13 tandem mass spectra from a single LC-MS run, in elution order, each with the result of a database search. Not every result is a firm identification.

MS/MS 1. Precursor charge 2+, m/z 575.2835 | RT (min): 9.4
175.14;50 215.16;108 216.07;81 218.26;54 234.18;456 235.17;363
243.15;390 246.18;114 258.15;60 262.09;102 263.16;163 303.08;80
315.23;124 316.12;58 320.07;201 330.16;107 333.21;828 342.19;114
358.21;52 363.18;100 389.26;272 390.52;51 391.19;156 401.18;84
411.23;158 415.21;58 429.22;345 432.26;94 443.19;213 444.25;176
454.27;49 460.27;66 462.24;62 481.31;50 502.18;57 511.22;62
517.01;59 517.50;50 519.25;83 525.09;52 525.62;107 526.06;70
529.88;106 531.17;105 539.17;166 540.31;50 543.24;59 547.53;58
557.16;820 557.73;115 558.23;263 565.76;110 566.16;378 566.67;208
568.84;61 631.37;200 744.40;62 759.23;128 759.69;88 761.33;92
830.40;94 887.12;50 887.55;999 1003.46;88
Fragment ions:
y3: 389.26
y5: 631.37
y7: 830.40
y8: 887.55
b2: 263.16
b3: 320.07
b4: 391.19
b5: 519.25
b7: 761.33
b9: 1003.46
y2-NH3: 258.15
b5-NH3: 502.18
b7-NH3: 744.40
a4: 363.18
prec-H2O^2: 566.16
Best candidate: VYGAQNQNQK (0.99)

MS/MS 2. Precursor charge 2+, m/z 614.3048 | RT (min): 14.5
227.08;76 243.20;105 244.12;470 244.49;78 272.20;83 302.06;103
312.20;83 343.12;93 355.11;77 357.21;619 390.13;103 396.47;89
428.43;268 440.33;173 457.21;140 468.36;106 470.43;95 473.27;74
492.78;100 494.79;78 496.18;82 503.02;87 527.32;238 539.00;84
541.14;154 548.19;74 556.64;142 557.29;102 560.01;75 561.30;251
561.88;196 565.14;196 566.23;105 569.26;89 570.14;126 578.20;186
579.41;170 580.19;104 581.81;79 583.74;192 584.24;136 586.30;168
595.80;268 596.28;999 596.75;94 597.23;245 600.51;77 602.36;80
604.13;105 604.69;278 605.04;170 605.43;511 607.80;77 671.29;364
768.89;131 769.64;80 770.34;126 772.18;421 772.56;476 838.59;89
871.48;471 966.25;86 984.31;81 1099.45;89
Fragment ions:
y3: 390.13
y4: 527.32
y6: 671.29
y7: 772.56
y8: 871.48
y9^2: 492.78
b2: 244.12
b3: 357.21
b5: 557.29
b2-NH3: 227.08
b6-H2O or y5-H2O: 596.28
prec-H2O^2: 605.43
Best candidate: DQLVTGSHSQR (0.99)

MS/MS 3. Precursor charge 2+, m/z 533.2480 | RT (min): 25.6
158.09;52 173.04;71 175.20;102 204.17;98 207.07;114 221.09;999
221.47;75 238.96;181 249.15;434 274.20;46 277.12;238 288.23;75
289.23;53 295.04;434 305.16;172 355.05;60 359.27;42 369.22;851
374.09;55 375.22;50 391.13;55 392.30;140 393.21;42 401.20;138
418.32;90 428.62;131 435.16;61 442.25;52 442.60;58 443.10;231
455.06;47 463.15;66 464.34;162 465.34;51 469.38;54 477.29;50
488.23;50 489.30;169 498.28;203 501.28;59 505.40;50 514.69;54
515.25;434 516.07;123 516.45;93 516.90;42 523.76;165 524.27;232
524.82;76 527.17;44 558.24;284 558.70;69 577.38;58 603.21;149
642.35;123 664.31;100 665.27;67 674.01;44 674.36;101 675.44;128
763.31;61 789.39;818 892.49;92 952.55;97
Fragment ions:
y1: 175.20
y4: 489.30
y5: 603.21
y7: 789.39
y8: 952.55
b2: 277.12
b3: 392.30
b4: 463.15
b5: 577.38
b7: 763.31
y1-NH3: 158.09
b6-NH3: 675.44
a2: 249.15
a6: 664.31
y6 or b6-H2O: 674.36
prec-H2O^2: 524.27
b3 iso1: 393.21
Best candidate: LYDANDAQR (0.99)

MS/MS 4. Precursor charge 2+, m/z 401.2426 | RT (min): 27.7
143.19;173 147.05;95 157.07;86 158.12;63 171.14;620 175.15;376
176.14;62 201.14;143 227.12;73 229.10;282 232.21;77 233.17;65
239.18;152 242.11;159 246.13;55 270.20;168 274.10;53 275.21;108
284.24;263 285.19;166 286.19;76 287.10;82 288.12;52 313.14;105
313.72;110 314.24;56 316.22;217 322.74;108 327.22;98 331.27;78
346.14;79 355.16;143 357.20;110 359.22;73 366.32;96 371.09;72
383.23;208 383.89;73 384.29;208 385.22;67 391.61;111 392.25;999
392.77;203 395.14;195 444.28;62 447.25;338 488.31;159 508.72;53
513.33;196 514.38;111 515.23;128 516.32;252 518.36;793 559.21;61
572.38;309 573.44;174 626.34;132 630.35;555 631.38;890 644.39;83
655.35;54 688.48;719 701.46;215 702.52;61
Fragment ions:
y1: 147.05
y2: 275.21
y3: 346.14
y4: 447.25
y5: 518.36
y6: 631.38
y6^2: 316.22
y7: 688.48
b2: 171.14
b3: 284.24
b7: 655.35
a2: 143.19
prec-H2O^2: 392.25
Best candidate: IGLATAQK (0.99)

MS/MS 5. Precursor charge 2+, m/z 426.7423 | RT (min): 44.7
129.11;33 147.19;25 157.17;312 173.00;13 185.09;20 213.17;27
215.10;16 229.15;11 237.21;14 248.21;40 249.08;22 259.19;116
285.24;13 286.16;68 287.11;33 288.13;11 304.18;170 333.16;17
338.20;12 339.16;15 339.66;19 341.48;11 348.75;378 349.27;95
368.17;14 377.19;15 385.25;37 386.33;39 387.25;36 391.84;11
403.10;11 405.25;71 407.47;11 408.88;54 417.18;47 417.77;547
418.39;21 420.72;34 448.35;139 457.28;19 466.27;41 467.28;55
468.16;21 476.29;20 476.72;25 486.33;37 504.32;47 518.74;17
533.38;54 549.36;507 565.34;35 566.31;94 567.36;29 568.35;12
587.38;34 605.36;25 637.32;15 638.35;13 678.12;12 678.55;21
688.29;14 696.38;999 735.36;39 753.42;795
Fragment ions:
y1: 147.19
y2: 248.21
y3: 349.27
y4: 448.35
y5: 549.36
y6: 696.38
y6^2: 348.75
y7: 753.42
b2: 157.17
b3: 304.18
b4: 405.25
b5: 504.32
b6: 605.36
y7-H2O: 735.36
b3-H2O: 286.16
b5-H2O: 486.33
b6-H2O: 587.38
prec-H2O^2: 417.77
Best candidate: VGFTVTTK (0.99)

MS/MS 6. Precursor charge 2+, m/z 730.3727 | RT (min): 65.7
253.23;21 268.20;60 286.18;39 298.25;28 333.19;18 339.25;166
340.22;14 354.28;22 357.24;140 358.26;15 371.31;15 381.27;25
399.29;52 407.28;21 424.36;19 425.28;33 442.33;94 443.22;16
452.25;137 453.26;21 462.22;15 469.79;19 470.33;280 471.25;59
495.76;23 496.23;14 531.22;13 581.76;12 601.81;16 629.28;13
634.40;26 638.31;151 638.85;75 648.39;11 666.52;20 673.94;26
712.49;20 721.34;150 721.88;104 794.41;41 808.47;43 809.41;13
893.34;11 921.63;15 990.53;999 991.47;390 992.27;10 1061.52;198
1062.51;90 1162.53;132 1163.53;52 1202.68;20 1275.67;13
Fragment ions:
y3: 333.19
y4: 462.22
y6: 634.40
y7: 794.41
y9: 990.53
y9^2: 495.76
y10: 1061.52
y11: 1162.53
y12^2: 638.31
y13^2: 673.94
b3: 298.25
b4: 399.29
b5: 470.33
b7: 666.52
b4-H2O: 381.27
b5-H2O: 452.25
b7-H2O: 648.39
b8-H2O: 808.47
a5: 442.33
prec-H2O^2: 721.34
b5 iso1: 471.25
b8-H2O iso1: 809.41
y9 iso1: 991.47
y10 iso1: 1062.51
y11 iso1: 1163.53
Best candidate: IALTAPVC[+57.0215]TAEGEK (0.99)

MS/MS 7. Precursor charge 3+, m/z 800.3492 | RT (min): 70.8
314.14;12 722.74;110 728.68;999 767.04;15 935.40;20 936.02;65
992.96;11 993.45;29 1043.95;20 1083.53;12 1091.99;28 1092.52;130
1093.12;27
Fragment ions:
y16^2: 935.40
y18^2: 1043.95
y19^2: 1091.99
y19^3: 728.68
b3: 314.14
y19-H2O^3 or y19-NH3^3: 722.74
Best candidate: TDPTDGGQQWC[+57.0215]VADYEATKEK (0.60); none of these (0.40)

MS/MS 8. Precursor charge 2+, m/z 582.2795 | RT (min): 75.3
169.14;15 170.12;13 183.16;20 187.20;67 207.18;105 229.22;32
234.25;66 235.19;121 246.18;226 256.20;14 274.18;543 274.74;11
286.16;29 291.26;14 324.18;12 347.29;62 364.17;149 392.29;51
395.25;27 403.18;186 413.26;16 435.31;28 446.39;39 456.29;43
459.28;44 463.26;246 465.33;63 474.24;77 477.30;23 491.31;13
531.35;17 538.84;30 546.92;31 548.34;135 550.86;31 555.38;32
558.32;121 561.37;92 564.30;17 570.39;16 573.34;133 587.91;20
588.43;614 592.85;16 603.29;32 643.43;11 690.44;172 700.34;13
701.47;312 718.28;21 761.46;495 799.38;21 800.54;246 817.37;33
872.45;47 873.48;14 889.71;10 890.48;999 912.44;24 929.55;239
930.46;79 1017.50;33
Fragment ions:
y2: 234.25
y3: 347.29
y4: 446.39
y5: 561.37
y6: 690.44
y7: 761.46
y8: 890.48
y9^2: 538.84
b2: 274.18
b3: 403.18
b4: 474.24
b5: 603.29
b6: 718.28
b7: 817.37
b8: 930.46
b9: 1017.50
y8-H2O: 872.45
b2-H2O: 256.20
b4-H2O: 456.29
b6-H2O: 700.34
b7-H2O: 799.38
b8-H2O: 912.44
a2: 246.18
prec-H2O^2: 573.34
Best candidate: SWEAEDVLSK (0.99)

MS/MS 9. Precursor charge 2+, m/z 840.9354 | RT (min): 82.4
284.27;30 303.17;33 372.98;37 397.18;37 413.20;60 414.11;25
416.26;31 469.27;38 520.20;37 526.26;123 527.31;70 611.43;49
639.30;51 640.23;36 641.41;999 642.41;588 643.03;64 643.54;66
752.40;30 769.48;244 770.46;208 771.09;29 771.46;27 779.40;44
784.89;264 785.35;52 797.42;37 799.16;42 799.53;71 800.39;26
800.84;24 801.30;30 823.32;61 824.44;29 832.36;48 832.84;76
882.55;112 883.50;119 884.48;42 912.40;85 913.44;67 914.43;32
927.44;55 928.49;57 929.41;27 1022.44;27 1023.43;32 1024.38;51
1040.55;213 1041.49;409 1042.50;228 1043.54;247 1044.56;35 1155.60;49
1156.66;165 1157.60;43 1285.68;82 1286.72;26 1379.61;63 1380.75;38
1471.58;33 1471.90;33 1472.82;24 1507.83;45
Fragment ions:
y2: 303.17
y3: 416.26
y5: 641.41
y6: 769.48
y7: 882.55
y9: 1155.60
y10^2: 643.03
y13^2: 784.89
b4: 397.18
b5: 526.26
b6: 639.30
b7: 799.53
b8: 912.40
b9: 1040.55
y6-NH3: 752.40
b9-H2O: 1022.44
b9-NH3: 1023.43
a6: 611.43
b7 iso1: 800.39
Best candidate: LPGEELC[+57.0215]LQPQIQR (0.99)

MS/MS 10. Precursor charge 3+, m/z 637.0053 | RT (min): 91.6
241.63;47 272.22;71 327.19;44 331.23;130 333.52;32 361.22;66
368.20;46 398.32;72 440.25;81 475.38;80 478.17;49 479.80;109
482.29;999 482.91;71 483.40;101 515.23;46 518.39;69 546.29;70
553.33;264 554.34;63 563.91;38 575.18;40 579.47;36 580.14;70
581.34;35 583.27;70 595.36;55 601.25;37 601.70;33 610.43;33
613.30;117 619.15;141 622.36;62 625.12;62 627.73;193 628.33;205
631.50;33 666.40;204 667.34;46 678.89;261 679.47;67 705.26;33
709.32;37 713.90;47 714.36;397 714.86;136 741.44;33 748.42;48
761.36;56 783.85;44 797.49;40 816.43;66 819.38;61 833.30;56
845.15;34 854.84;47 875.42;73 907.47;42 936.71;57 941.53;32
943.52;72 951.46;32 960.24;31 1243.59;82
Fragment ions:
y4: 482.29
y4^2: 241.63
y5: 553.33
y6: 666.40
y9^2: 475.38
b6: 595.36
b12: 1243.59
b12^2: 622.36
b13^2: 678.89
b14^2: 714.36
y3-NH3: 368.20
y7-NH3: 748.42
b12-H2O^2: 613.30
y5 iso1: 554.34
y6 iso1: 667.34
Best candidate: TVAPPESYDPSVLAPIPR (0.90)

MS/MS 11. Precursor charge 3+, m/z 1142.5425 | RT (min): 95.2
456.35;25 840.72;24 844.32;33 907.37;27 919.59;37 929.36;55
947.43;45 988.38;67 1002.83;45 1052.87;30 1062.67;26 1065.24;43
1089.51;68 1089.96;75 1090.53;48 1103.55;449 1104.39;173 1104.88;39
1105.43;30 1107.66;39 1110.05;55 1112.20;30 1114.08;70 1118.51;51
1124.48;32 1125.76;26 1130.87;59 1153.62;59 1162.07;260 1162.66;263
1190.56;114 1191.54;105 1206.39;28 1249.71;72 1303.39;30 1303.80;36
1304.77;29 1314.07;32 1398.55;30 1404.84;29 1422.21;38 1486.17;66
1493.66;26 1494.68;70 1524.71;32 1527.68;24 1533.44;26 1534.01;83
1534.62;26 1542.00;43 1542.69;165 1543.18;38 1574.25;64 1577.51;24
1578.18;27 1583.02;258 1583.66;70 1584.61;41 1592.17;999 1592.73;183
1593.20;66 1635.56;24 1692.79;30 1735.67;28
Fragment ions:
y4: 456.35
y8: 929.36
y9: 1089.51
y10: 1190.56
y12: 1404.84
y19^2: 1065.24
y21^2: 1162.07
b10: 988.38
b11: 1103.55
b15: 1493.66
b19^2: 947.43
b22^2: 1118.51
b29^2: 1542.69
b30^2: 1592.17
b29-NH3^2: 1534.01
b30-H2O^2: 1583.02
b11 iso1: 1104.39
y10 iso1: 1191.54
Best candidate: GTEDVKGDADDPPPVLAESQTLTC[+57.0215]EDTQLVPK (0.90)

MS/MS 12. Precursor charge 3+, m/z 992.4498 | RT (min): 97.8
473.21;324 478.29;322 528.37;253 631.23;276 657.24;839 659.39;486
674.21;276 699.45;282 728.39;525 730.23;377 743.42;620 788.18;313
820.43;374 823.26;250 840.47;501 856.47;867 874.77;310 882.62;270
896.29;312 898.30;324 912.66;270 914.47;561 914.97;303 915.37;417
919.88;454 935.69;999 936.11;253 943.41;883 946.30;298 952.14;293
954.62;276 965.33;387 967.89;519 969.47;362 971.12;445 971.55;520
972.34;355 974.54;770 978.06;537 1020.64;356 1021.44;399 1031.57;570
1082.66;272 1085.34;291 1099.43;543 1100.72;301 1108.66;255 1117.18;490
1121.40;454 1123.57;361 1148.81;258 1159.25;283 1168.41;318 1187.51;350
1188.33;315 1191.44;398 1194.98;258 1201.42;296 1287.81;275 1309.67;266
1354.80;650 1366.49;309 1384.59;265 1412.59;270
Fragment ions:
y4: 473.21
y9: 1020.64
y17^2: 974.54
y18^2: 1031.57
y20^2: 1123.57
y21^2: 1159.25
y24^2: 1354.80
y25^3: 936.11
b5: 528.37
b6: 659.39
b7: 730.23
b9: 914.47
b22^2: 1201.42
a6: 631.23
b11 or b20^2: 1099.43
Best candidate: [+42.0106]-GAPMEMAALNAHM[+15.9949]ANHSYLEGFTPTQK (0.90)

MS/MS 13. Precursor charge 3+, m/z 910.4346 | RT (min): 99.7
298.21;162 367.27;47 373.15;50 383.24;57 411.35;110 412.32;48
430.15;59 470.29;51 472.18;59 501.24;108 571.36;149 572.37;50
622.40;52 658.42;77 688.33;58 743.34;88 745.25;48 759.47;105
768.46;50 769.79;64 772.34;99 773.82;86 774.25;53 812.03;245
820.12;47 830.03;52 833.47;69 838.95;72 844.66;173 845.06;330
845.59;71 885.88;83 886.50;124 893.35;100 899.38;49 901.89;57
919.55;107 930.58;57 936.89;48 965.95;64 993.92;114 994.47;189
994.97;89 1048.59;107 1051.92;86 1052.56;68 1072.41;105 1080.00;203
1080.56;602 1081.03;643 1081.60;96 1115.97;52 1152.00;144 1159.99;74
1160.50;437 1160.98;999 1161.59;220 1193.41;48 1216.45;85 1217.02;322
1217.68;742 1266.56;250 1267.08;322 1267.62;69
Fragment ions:
y4: 470.29
y6: 688.33
y7: 759.47
y12^2: 622.40
y17^2: 885.88
y19^2: 994.47
y20^2: 1051.92
y21^2: 1080.00
y22^2: 1160.50
y22^3: 773.82
y23^2: 1217.02
y24^2: 1266.56
y24^3: 844.66
b3: 298.21
b4: 411.35
b5: 571.36
b7: 743.34
a8: 772.34
b5 iso1: 572.37
Best candidate: VVVLC[+57.0215]GDGC[+57.0215]LQEGVANEAVAFAGHEK (0.90)

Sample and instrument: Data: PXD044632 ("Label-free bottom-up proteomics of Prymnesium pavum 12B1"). The specimen is from Prymnesium parvum. Experimental condition: strain: 12B1; material: lyophilized cell pellet; extract: tryptic peptides (urea/SDS lysate). Enzymatic digestion was performed using trypsin. Measured on Orbitrap Fusion (CID). Fragment tolerance: 0.5 m/z.